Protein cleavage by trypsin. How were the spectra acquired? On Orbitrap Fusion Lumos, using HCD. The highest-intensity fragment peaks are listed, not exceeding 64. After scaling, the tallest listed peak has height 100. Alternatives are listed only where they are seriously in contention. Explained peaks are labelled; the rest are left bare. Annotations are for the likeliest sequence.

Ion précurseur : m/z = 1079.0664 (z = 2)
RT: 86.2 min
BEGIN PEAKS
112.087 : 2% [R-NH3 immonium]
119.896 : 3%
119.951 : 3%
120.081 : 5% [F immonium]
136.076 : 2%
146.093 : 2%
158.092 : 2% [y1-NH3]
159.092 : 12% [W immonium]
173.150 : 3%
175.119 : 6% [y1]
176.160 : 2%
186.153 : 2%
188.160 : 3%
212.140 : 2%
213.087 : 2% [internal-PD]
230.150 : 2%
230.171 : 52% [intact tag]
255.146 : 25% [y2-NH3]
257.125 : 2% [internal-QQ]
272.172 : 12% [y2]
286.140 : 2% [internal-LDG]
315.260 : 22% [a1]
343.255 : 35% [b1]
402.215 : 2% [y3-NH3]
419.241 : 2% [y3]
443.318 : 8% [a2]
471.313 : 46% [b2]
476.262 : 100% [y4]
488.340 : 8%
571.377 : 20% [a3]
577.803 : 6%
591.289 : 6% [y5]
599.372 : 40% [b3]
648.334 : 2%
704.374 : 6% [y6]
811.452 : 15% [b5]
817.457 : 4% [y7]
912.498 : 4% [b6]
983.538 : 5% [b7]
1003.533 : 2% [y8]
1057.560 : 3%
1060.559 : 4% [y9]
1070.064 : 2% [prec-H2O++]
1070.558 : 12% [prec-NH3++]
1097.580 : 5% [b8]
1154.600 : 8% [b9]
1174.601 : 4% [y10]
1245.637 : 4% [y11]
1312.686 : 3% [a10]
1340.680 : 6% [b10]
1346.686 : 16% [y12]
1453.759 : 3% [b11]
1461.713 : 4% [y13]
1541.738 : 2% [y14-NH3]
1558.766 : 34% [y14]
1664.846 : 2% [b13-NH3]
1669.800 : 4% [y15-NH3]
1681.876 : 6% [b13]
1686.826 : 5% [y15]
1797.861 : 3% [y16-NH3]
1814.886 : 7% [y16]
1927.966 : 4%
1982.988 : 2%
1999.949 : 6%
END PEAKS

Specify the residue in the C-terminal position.
Arginine [R].

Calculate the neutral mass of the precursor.
First m/z − 1.00728, then × 2: 2156.118 Da.

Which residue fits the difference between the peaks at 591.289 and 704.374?
They sit 113.085 apart, and that matches leucine or isoleucine (L/I) (residue mass 113.084).

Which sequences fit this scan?
- (tmt)-LQQPDTANGWILDGFPR (prob. 0.99)

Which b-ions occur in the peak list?
b1, b2, b3, b5, b6, b7, b8, b9, b10, b11 and b13.

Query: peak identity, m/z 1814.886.
It is y16 at m/z 1814.886: the last 16 residues (QQPDTANGWILDGFPR), charge 1+.

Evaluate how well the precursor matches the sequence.
A theoretical m/z of 1079.0681 puts the error at -1.6 ppm.

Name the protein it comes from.
Adenylate kinase (adk, Q31L26), residues 73 to 89.